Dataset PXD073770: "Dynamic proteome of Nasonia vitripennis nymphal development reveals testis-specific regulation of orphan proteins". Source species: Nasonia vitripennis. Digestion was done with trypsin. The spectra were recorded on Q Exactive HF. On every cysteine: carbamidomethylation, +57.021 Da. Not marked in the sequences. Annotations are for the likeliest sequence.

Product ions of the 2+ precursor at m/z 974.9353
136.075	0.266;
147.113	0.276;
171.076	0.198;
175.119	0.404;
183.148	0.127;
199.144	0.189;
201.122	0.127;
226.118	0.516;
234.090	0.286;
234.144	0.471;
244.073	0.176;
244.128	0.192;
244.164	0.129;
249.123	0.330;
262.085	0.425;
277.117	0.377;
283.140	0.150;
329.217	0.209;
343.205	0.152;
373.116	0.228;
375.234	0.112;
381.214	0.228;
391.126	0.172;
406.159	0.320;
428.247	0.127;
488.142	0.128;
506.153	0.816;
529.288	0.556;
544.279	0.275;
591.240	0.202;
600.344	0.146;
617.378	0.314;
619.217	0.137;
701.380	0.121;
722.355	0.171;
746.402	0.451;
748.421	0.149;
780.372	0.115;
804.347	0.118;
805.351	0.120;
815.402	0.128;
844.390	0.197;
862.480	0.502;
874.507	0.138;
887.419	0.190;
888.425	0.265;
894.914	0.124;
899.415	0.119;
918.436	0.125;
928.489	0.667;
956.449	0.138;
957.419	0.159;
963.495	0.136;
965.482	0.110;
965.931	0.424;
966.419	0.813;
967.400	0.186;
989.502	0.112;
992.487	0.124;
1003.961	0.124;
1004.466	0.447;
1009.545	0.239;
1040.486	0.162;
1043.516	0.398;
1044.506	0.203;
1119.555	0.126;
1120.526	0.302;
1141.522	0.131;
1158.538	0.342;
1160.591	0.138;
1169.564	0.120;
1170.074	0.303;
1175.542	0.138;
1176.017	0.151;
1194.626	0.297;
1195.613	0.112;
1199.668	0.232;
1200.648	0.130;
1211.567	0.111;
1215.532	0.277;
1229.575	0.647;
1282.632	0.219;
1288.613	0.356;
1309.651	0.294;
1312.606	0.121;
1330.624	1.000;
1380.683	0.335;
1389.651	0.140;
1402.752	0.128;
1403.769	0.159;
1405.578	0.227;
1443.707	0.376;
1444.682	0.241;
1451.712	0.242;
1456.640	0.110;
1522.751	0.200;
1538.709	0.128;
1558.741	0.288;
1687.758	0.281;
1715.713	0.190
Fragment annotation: {"136.075": "Y immonium", "147.113": "y1", "234.090": "a2", "234.144": "y2", "244.073": "b2-H2O", "262.085": "b2", "373.116": "b3-H2O", "381.214": "y3", "391.126": "b3", "488.142": "b4-H2O", "506.153": "b4", "544.279": "y4", "722.355": "y12²⁺", "815.402": "y6", "844.390": "y14²⁺", "894.914": "y15²⁺", "928.489": "y7", "965.931": "prec-H2O²⁺", "966.419": "prec-NH3²⁺", "1043.516": "y8", "1141.522": "y9-NH3", "1158.538": "y9", "1211.567": "y10-H2O", "1229.575": "y10", "1312.606": "y11-H2O", "1330.624": "y11", "1405.578": "b12", "1443.707": "y12", "1558.741": "y13", "1687.758": "y14", "1715.713": "b14"}
Best match: CTEDLTADDLRDYFSK
Estimated probability: 99%
Formula: C82H125N21O32S | Calculated mass: 1947.8520 Da | Precursor mass error: +2.1 ppm | Bond coverage: 14 of 15 | Measured neutral mass: 1947.856 Da